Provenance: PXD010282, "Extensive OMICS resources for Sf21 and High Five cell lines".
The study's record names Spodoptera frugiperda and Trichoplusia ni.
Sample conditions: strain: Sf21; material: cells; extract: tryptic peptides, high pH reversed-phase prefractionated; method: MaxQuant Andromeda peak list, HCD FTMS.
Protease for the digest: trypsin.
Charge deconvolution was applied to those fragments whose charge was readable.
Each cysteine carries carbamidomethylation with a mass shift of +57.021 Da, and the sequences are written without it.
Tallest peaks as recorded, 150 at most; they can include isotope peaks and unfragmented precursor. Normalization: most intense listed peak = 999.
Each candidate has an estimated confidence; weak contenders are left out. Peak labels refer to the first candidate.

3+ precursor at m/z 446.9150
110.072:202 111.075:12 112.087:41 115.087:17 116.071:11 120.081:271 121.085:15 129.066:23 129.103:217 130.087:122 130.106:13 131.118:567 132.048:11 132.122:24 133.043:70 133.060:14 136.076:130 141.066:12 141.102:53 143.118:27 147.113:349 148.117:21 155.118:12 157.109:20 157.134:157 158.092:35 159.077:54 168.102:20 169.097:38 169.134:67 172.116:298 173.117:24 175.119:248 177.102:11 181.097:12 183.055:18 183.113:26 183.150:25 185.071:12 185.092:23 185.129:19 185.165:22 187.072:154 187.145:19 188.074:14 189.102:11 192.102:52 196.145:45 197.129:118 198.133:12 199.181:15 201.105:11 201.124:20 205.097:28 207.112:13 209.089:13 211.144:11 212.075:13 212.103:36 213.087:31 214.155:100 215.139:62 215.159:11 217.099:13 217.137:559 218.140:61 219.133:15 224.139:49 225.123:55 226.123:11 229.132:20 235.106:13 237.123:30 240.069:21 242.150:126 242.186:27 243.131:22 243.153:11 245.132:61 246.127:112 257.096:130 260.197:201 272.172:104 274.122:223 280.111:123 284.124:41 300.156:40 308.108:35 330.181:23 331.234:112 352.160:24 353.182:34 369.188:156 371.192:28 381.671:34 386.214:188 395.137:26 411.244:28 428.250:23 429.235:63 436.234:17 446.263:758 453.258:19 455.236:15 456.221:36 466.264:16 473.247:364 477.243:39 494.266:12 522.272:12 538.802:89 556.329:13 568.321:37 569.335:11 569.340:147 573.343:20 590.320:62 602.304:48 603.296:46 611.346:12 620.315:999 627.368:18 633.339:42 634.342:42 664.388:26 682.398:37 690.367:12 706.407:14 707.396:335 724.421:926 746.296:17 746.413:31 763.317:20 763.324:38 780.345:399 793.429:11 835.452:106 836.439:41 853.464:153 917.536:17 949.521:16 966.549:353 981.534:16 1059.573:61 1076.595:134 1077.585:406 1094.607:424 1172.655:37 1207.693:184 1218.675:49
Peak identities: y1 175.119, y2 272.172, y4 556.329, y5 627.368, y6 724.421, y7 853.464, y8 966.549, y9 1094.607, y10 1207.693, b2 245.132, y1-H2O 157.109, y1-NH3 158.092, y3-NH3 411.244, y6-NH3 707.396, y7-H2O 835.452, y7-NH3 836.439, y8-NH3 949.521, y9-H2O 1076.595, y9-NH3 1077.585, y9-H2O++ 538.802, a2 217.137, int(QLE-H2O) 353.182, int(QLE) 371.192, int(PAQR) 453.258, R-NH3 immonium 112.087, a2 iso1 218.140
Assignment: MLQLEPAQRPR [99%]
Modifications: none; Chemical formula: C57H99N19O16S; Calculated monoisotopic mass: 1337.7238 Da; Precursor error: -0.5 ppm; Bond coverage: 9 of 10; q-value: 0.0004; Precursor neutral mass: 1337.723 Da